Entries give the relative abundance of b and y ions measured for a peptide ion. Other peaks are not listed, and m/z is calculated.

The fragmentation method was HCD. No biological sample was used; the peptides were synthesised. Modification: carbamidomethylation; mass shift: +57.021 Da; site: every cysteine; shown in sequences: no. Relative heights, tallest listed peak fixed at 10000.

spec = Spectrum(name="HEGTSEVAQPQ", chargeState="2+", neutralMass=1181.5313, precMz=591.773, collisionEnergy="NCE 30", ions=[(147.076, 3999, "y(1)"), (244.129, 10000, "y(2)"), (267.109, 1100, "b(2)"), (370.664, 200, "b(7)^2"), (425.178, 100, "b(4)"), (641.253, 800, "b(6)"), (740.321, 900, "b(7)"), (811.358, 1000, "b(8)"), (939.417, 3601, "b(9)")])

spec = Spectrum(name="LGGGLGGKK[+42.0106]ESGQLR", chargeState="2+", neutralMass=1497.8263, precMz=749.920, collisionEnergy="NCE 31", ions=[(171.113, 200, "b(2)"), (175.119, 1500, "y(1)"), (228.134, 300, "b(3)"), (285.156, 3201, "b(4)"), (288.203, 300, "y(2)"), (398.240, 800, "b(5)"), (473.283, 1000, "y(4)"), (494.283, 1600, "y(8)^2"), (522.793, 700, "y(9)^2"), (551.304, 4199, "y(10)^2"), (560.315, 2500, "y(5)"), (607.846, 2400, "y(11)^2"), (636.357, 2800, "y(12)^2"), (640.378, 1400, "b(8)"), (664.868, 6099, "y(13)^2"), (689.358, 3999, "y(6)"), (693.378, 9102, "y(14)^2"), (810.483, 1300, "b(9)"), (859.463, 6201, "y(7)"), (939.526, 1500, "b(10)"), (987.558, 2000, "y(8)"), (1026.558, 300, "b(11)"), (1044.580, 3999, "y(9)"), (1101.601, 10000, "y(10)"), (1211.638, 300, "b(13)"), (1214.685, 700, "y(11)"), (1271.707, 300, "y(12)"), (1324.722, 300, "b(14)")])

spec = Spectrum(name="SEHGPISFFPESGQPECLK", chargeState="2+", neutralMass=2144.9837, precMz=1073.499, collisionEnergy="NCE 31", ions=[(147.113, 1000, "y(1)"), (260.197, 700, "y(2)"), (354.141, 4900, "b(3)"), (411.162, 4299, "b(4)"), (420.228, 2600, "y(3)"), (549.270, 400, "y(4)"), (621.299, 2800, "b(6)"), (646.323, 10000, "y(5)"), (708.331, 900, "b(7)"), (774.381, 300, "y(6)"), (831.403, 1300, "y(7)"), (855.400, 2000, "b(8)"), (918.435, 1899, "y(8)"), (965.462, 2800, "y(17)^2"), (1002.468, 4199, "b(9)"), (1047.478, 500, "y(9)"), (1144.530, 8198, "y(10)"), (1228.563, 500, "b(11)"), (1291.599, 3000, "y(11)"), (1372.617, 400, "b(13)"), (1438.667, 900, "y(12)"), (1500.675, 1899, "b(14)"), (1525.699, 2300, "y(13)"), (1735.836, 1200, "y(15)"), (1792.857, 1300, "y(16)")])

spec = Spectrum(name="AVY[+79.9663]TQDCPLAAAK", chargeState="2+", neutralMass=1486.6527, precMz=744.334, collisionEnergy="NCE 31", ions=[(147.113, 1801, "y(1)"), (171.113, 4900, "b(2)"), (218.150, 3101, "y(2)"), (289.187, 4099, "y(3)"), (360.224, 3701, "y(4)"), (414.142, 10000, "b(3)"), (473.308, 400, "y(5)"), (487.242, 200, "y(9)^2"), (515.190, 2100, "b(4)"), (537.766, 500, "y(10)^2"), (570.361, 6499, "y(6)"), (643.249, 700, "b(5)"), (708.815, 600, "y(12)^2"), (730.392, 5498, "y(7)"), (758.276, 600, "b(6)"), (845.419, 6699, "y(8)"), (918.306, 600, "b(7)"), (973.477, 3899, "y(9)"), (1074.525, 8301, "y(10)"), (1128.443, 200, "b(9)"), (1199.480, 300, "b(10)"), (1270.517, 100, "b(11)"), (1317.554, 6602, "y(11)")])

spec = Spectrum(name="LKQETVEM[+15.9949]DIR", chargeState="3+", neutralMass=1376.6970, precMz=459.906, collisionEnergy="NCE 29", ions=[(175.119, 2200, "y(1)"), (242.186, 1100, "b(2)"), (275.636, 500, "y(4)^2"), (288.203, 10000, "y(2)"), (300.671, 1000, "b(5)^2"), (340.158, 500, "y(5)^2"), (370.245, 700, "b(3)"), (389.692, 400, "y(6)^2"), (403.230, 3799, "y(3)"), (440.216, 400, "y(7)^2"), (499.287, 700, "b(4)"), (550.265, 5498, "y(4)"), (600.335, 3000, "b(5)"), (632.814, 1200, "y(10)^2"), (679.308, 8701, "y(5)"), (699.404, 1000, "b(6)"), (778.376, 1100, "y(6)"), (828.446, 300, "b(7)"), (879.424, 300, "y(7)"), (1008.467, 200, "y(8)")])

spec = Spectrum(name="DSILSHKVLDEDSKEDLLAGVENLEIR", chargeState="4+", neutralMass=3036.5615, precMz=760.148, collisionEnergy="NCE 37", ions=[(175.119, 3799, "y(1)"), (203.066, 1700, "b(2)"), (265.668, 200, "y(4)^2"), (288.203, 6201, "y(2)"), (316.150, 3000, "b(3)"), (327.166, 200, "b(6)^2"), (417.246, 3101, "y(3)"), (429.234, 700, "b(4)"), (440.748, 300, "b(8)^2"), (497.290, 300, "b(9)^2"), (516.266, 300, "b(5)"), (530.330, 2500, "y(4)"), (554.803, 400, "b(10)^2"), (604.627, 400, "b(16)^3"), (619.325, 400, "b(11)^2"), (642.321, 200, "b(17)^3"), (644.373, 7002, "y(5)"), (653.325, 600, "b(6)"), (676.838, 600, "b(12)^2"), (682.339, 200, "y(18)^3"), (720.354, 400, "b(13)^2"), (773.415, 10000, "y(6)"), (781.420, 1600, "b(7)"), (784.402, 1300, "b(14)^2"), (841.441, 300, "y(22)^3"), (848.923, 900, "b(15)^2"), (870.452, 100, "y(23)^3"), (872.484, 1600, "y(7)"), (880.489, 1300, "b(8)"), (906.437, 1500, "b(16)^2"), (917.463, 100, "b(25)^3"), (929.505, 6802, "y(8)"), (962.979, 1000, "b(17)^2"), (993.573, 900, "b(9)"), (1000.542, 5801, "y(9)"), (1019.521, 500, "b(18)^2"), (1055.039, 100, "b(19)^2"), (1083.550, 500, "b(20)^2"), (1108.600, 700, "b(10)"), (1113.626, 900, "y(10)"), (1226.710, 200, "y(11)"), (1237.642, 400, "b(11)"), (1341.737, 200, "y(12)"), (1352.669, 600, "b(12)"), (1439.701, 400, "b(13)"), (1470.780, 200, "y(13)")])